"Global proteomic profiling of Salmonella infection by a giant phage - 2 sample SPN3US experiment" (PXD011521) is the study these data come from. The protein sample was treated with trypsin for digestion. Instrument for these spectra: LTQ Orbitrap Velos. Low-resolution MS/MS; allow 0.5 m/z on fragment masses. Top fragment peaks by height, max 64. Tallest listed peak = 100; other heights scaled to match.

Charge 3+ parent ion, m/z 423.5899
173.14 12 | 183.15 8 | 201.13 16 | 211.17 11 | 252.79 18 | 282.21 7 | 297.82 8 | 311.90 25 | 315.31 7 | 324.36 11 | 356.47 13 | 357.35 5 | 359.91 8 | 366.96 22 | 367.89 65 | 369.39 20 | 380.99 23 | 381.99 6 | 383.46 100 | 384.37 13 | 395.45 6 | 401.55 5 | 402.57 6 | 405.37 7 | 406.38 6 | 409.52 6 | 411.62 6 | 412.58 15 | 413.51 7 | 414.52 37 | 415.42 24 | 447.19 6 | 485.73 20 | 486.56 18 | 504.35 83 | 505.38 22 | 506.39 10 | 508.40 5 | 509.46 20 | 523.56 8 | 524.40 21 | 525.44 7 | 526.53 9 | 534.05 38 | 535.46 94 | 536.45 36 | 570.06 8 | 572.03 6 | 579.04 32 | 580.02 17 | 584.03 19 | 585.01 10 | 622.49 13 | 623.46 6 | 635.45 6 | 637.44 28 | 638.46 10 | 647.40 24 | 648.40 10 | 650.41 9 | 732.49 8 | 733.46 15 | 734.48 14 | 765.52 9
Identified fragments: 504.35 is y4, 252.79 is y4^2, 647.40 is y5, 324.36 is y5^2, 380.99 is y6^2, 535.46 is y9^2, 509.46 is b5, 622.49 is b6, 311.90 is b6^2, 765.52 is b7, 383.46 is b7^2, 183.15 is b2-NH3, 505.38 is y4 iso1, 623.46 is b6 iso1, 648.40 is y5 iso1
Proposed sequence: AKPVLLE[+14.0157]PIM[+15.9949]K
Confidence in the match: 80%
Alternatives: AKPVLLE[+14.0157]P[+15.9949]IMK [10%]